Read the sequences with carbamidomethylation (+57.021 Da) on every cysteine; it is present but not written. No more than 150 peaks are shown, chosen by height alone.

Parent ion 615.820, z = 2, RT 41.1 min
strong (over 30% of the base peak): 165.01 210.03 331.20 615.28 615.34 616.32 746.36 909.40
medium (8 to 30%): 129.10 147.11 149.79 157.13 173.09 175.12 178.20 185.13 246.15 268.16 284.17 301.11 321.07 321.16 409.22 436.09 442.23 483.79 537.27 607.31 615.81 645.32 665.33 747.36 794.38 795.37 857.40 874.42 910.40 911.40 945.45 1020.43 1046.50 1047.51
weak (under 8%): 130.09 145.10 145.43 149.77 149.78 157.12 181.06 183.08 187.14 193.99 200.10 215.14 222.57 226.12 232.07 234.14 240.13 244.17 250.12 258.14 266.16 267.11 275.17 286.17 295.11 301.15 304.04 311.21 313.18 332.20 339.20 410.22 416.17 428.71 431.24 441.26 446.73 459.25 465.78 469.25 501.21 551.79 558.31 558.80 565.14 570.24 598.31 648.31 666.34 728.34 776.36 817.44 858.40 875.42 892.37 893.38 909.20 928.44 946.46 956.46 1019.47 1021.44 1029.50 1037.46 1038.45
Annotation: y1-H2O 129.10; y1-NH3 130.09; y1 147.11; a2 157.13; b2 185.13; y2 234.14; b3-H2O 268.16; b3 286.17; internal-TAQ 301.15; y3-H2O 313.18; y3 331.20; y3 M+1 332.20; b4-H2O 339.20; internal-QTGE 416.17; y8-H2O(2+) 428.71; y4-NH3 442.23; y4 459.25; p(2+) 615.81; y6 645.32; y7 746.36; y7 M+1 747.36; y8-NH3 857.40; y8-NH3 M+1 858.40; y8 874.42; y8 M+1 875.42; y9-NH3 928.44; y9 945.45; y9 M+1 946.46; y10 1046.50; y10 M+1 1047.51
Likeliest peptide: ALTAQTGEQPSK - confident, 99%
PTMs: none; Formula: C51H87N15O20; Monoisotopic mass: 1229.6252 Da; Cleavages seen: 9 of 11; Residues the ladder does not order: A1-L2, G7-E8

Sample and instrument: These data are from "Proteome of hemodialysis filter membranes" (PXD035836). The specimen is from Homo sapiens. Proteins adsorbed to used hemodialysis filter membranes from end-stage renal disease patients were eluted with a chaotropic buffer and characterised by shotgun proteomics to define a core membrane-bound proteome. The design covers inter-patient variability (one dialyzer per patient, helixone versus standard polysulfone membranes) and intra-patient stability (four dialyzers of one patient over 10 days). The sample: material: hemodialysis membrane eluate; clinical group: end stage renal disease; treatment: hemodialysis; extract: chaotropic buffer elution; method: Orbitrap Fusion Lumos. Digestion enzyme: trypsin. Peptides were fragmented with HCD.